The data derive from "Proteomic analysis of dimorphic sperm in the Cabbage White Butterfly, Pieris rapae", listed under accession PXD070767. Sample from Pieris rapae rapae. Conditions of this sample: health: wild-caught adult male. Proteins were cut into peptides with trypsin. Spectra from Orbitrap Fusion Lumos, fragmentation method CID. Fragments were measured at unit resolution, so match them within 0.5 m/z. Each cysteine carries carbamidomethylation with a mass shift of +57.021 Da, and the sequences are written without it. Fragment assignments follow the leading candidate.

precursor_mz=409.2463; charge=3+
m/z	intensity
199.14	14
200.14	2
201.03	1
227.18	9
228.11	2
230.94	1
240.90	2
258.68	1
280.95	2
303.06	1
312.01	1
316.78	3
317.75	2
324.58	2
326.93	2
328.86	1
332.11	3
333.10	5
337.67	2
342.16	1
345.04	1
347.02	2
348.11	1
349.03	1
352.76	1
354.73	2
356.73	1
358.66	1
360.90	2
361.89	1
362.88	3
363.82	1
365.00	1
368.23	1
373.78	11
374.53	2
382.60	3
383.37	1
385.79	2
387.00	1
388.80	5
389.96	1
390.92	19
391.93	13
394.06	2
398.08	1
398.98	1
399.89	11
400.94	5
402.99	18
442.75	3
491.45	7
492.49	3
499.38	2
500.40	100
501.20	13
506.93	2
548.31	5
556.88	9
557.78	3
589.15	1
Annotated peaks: 499.38 is y4; 442.75 is y8^2; 556.88 is y10^2 +ID; 227.18 is b2 +LI; 199.14 is a2; 500.40 is y9^2 or b5
Top hit: LIDTGNIVRPK, fairly high
Modifications: none; Elemental formula: C54H96N16O16; Calculated monoisotopic mass: 1224.7190 Da; Matched intensity: 43%; Bond coverage: 4 of 10; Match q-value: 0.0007; Measured neutral mass: 1224.717 Da; Order taken from the database: T4-I7, V8-K11